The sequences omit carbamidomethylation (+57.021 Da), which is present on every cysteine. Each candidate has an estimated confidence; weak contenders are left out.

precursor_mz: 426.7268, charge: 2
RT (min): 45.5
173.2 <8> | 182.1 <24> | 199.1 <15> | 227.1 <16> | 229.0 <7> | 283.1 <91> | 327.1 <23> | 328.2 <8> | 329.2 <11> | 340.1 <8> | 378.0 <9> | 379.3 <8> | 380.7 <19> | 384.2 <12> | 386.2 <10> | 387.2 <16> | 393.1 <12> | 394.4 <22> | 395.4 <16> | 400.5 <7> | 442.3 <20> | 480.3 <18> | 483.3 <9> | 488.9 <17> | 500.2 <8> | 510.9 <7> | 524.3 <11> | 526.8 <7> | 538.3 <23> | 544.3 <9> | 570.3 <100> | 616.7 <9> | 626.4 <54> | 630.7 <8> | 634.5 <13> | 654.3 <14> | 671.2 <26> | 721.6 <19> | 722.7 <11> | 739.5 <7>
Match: LSQLQTY, 98%
Mods: none | Elemental formula: C38H61N9O13 | Error: +0.2 ppm | Protein: Apolipoprotein B-100 (APOB, P04114) | Species: Homo sapiens | Precursor neutral mass: 851.439 Da | Specificity: one end was not made by the enzyme
Fragment matches: y1 (182.1), y2 (283.1), b3 (329.2), y3-H2O (393.1), b4 (442.3), y4 (524.3), b5 (570.3), b6-NH3 (654.3), y6 (739.5)

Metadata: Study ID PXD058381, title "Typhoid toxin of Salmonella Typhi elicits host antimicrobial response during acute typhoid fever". The sample originates from Homo sapiens. The sample: material: blood plasma, immunodepleted of 14 abundant proteins. The proteins underwent trypsin digestion. These are CID spectra acquired on LTQ Orbitrap Elite. Expect fragment mass errors of up to 0.5 m/z.